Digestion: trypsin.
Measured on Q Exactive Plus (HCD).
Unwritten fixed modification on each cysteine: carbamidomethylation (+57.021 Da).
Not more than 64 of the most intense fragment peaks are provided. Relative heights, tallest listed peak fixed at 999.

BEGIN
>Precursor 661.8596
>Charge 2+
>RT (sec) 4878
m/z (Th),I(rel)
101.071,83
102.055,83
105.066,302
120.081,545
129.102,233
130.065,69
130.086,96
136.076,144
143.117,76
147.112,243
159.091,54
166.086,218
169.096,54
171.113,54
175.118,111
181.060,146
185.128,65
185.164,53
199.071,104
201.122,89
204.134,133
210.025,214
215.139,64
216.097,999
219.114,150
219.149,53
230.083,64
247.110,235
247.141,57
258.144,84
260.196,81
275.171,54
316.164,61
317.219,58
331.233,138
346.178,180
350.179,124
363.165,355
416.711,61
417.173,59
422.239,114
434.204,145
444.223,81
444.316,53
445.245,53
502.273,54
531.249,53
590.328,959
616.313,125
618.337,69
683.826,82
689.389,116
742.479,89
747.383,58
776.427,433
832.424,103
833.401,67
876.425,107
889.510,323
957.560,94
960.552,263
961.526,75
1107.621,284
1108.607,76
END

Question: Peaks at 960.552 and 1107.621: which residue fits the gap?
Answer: The gap equals 147.069 and corresponds to phenylalanine (F), which has a residue mass of 147.068.

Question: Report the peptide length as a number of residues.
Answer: Residue count: 12.

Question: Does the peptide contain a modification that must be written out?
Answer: None.

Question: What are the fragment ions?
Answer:
| m/z | ion |
|---|---|
| 147.11 | y1 |
| 275.17 | y2 |
| 422.24 | y3 |
| 590.33 | y5 |
| 776.43 | y7 |
| 889.51 | y8 |
| 960.55 | y9 |
| 1107.62 | y10 |
| 618.34 | y11++ |
| 216.10 | b2 |
| 363.17 | b3 |
| 434.20 | b4 |
| 129.10 | y1-H2O |
| 130.09 | y1-NH3 |
| 258.14 | y2-NH3 |
| 199.07 | b2-NH3 |
| 417.17 | b4-NH3 |
| 616.31 | b6-H2O |
| 169.10 | int PA |
| 185.13 | int AL |
| 201.12 | int LS |
| 219.11 | int FA |
| 316.16 | int PAF |
| 444.22 | int PAFQ |
| 101.07 | imm. Q |
| 120.08 | imm. F |

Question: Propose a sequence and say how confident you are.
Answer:
* SQFALSVPAFQK (confidence 99%)

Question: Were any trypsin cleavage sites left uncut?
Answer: It has none.